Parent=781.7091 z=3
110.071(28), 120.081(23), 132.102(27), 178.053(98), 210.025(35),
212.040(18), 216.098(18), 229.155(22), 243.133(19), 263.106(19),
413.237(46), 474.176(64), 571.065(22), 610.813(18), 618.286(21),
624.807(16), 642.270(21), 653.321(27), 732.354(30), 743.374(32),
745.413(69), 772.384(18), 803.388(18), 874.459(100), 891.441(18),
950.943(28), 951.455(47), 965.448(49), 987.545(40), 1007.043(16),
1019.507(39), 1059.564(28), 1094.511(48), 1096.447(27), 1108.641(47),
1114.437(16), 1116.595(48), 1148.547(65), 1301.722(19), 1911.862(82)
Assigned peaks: 132.102 is y1 +L, 745.413 is y6, 874.459 is y7 +E, 987.545 is y8 +L, 1116.595 is y9 +E, 474.176 is b5, 642.270 is b7 +PA, 1114.437 is b12, 1096.447 is b12-H2O
Rank 1: AGGQC(cam)PAC(cam)GGPTLELESQRELL
Match probability: 0.90
Modified residues: carbamidomethylation on C5 and carbamidomethylation on C8
Chemical formula: C96H159N29O35S2
Calculated mass: 2342.0995 Da
Precursor mass error: +2.6 ppm
Share of listed intensity explained: 29%
Cleavages seen: 8 of 21
Neutral mass: 2342.105 Da

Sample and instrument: The origin of the sample is Homo sapiens. Sample conditions: material: serum. No protease was used to prepare these peptides. The instrument used was Q Exactive.